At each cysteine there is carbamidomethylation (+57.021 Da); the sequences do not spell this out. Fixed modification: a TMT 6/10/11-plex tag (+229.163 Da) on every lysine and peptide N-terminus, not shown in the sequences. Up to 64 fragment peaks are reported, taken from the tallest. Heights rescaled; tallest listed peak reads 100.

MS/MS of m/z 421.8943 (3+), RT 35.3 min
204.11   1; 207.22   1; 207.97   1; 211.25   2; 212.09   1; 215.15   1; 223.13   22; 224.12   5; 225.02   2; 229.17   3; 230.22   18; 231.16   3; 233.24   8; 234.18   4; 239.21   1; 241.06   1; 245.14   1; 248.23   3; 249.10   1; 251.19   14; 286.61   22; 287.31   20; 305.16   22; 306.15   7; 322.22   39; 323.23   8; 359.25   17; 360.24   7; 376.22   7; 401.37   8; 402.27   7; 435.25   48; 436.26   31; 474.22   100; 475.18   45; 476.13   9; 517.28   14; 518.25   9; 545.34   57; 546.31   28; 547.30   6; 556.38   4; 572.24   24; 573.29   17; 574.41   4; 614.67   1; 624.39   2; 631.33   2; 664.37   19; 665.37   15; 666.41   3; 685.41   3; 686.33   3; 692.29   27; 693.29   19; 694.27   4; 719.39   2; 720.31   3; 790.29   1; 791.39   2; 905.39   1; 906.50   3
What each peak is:
b2 474.22
b3 or b7^2 545.34
y3 435.25
y2 322.22
b4 692.29
y4 572.24
y4^2 286.61
y2-NH3 305.16
b1 359.25
a3 517.28
y5 719.39
Matches:
- EDAFHIFR: 99%
Mods: only the fixed ones
Molecular formula: C56[13C]4H87N14[15N]O15
Calculated monoisotopic mass: 1262.6611 Da
Intensity explained: 49%
Bonds covered: 6 of 7
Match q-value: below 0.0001
Protein's organism: Mus musculus
Observed mass: 1262.661 Da

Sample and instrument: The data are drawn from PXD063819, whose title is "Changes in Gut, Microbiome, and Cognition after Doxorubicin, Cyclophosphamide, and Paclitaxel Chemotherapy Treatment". The sample originates from Mus musculus. Mice were treated with chemotherapy (doxorubicin, cyclophosphamide and paclitaxel) to relate intestinal inflammation, gut microbiome changes and cognitive changes. Proteins were quantified in one TMT multiplex combining treated and control samples, split into basic-pH super-fractions. The digestion used trypsin. Mass spectrometer: Orbitrap Eclipse. Expect fragment mass errors of up to 0.5 m/z.